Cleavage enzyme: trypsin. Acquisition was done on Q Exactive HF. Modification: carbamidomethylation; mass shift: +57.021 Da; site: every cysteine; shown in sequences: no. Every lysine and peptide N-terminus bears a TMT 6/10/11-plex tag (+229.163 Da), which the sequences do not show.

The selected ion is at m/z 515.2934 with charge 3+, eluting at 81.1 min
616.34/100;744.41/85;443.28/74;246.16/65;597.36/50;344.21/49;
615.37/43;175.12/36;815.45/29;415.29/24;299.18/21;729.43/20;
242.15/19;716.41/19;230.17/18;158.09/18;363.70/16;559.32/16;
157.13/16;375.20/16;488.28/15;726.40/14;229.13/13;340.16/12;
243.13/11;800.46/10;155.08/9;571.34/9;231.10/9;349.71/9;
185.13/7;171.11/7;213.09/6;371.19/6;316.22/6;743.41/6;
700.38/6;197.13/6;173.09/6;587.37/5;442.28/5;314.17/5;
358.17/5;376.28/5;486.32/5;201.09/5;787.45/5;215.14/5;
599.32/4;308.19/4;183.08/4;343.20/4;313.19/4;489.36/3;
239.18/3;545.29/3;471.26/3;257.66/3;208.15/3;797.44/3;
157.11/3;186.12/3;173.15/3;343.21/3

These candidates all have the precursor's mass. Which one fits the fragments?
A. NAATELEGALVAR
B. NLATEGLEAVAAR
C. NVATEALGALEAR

Candidate C. Counting the matched b and y ions gives 3 for A, 6 for B and 13 for C.

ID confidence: very strong, 99%
Labelled peaks:
  175.12 y1
  246.16 y2
  375.20 y3
  488.28 y4
  559.32 y5
  616.34 y6
  729.43 y7
  800.46 y8
  344.21 b1
  443.28 b2
  615.37 b4
  744.41 b5
  815.45 b6
  157.11 y1-H2O
  158.09 y1-NH3
  229.13 y2-NH3
  358.17 y3-NH3
  471.26 y4-NH3
  599.32 y6-NH3
  597.36 b4-H2O
  726.40 b5-H2O
  797.44 b6-H2O
  316.22 a1
  415.29 a2
  486.32 a3
  587.37 a4
  716.41 a5
  787.45 a6
  155.08 int(AT-H2O)
  157.13 int(AL-CO)
  171.11 int(VA)
  173.09 int(AT)
  183.08 int(EA-H2O)
  185.13 int(AL)
  201.09 int(EA)
  213.09 int(TE-H2O)
  215.14 int(LE-CO)
  231.10 int(TE)
  242.15 int(ALG)
  243.13 int(LE)
  313.19 int(ALGA)
  314.17 int(EAL)
  371.19 int(EALG)
  230.17 cleaved tag